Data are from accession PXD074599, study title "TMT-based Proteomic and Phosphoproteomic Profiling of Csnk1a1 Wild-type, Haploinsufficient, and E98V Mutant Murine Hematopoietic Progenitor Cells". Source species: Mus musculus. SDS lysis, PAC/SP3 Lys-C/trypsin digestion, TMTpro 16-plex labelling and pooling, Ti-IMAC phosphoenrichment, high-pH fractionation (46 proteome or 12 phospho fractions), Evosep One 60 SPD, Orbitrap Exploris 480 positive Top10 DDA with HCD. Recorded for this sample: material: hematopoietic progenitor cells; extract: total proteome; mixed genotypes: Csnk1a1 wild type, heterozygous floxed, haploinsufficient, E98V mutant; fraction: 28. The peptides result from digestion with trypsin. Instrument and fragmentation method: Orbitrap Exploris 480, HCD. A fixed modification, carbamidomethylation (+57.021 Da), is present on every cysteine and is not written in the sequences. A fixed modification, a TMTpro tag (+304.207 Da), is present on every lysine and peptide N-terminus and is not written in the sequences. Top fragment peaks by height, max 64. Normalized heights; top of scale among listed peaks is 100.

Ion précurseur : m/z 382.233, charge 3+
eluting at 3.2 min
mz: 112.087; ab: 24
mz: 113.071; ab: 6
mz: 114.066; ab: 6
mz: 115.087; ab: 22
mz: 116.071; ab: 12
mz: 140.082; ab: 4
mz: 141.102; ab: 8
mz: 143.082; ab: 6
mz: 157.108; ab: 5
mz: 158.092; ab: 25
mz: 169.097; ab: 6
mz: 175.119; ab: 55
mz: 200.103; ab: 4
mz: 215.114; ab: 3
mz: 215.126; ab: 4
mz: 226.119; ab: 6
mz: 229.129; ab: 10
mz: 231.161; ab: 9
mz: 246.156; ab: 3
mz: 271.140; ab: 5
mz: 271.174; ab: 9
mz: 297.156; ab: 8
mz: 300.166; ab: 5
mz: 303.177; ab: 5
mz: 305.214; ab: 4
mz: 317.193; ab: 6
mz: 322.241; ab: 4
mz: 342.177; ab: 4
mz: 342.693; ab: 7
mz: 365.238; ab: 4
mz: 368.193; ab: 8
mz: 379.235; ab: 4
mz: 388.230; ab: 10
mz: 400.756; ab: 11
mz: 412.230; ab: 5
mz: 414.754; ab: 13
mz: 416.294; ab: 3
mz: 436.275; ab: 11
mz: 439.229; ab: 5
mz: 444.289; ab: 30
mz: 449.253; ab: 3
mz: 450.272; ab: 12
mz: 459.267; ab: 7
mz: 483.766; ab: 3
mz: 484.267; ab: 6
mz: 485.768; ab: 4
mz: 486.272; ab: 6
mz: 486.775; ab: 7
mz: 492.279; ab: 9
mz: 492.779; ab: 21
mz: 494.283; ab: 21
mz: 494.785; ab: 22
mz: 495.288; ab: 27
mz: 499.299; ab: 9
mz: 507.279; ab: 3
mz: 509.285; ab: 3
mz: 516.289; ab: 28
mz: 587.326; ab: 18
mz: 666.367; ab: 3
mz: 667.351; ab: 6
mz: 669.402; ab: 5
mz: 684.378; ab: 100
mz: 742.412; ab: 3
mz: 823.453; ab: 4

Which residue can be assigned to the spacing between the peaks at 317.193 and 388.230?
The interval measures 71.037 and matches alanine (A), residue mass 71.037.

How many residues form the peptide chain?
Residues: 9.

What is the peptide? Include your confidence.
RPAGAAAAR
Estimated confidence: very high

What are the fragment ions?
175.119 y1+, 246.156 y2+, 317.193 y3+, 388.230 y4+, 459.267 y5+, 516.289 y6+, 587.326 y7+, 684.378 y8+, 342.693 y8++, 231.161 b1++, 379.235 b5++, 414.754 b6++, 450.272 b7++, 157.108 y1-H2O+, 158.092 y1-NH3+, 229.129 y2-NH3+, 300.166 y3-NH3+, 667.351 y8-NH3+, 271.174 b2-NH3++, 669.402 b4-NH3+, 115.087 int AA-CO, 141.102 int PA-CO, 143.082 int AA, 169.097 int PA, 200.103 int AGA, 226.119 int PAG, 271.140 int AGAA, 297.156 int PAGA, 368.193 int PAGAA, 439.229 int PAGAAA, 112.087 imm. R-NH3, 305.214 intact tag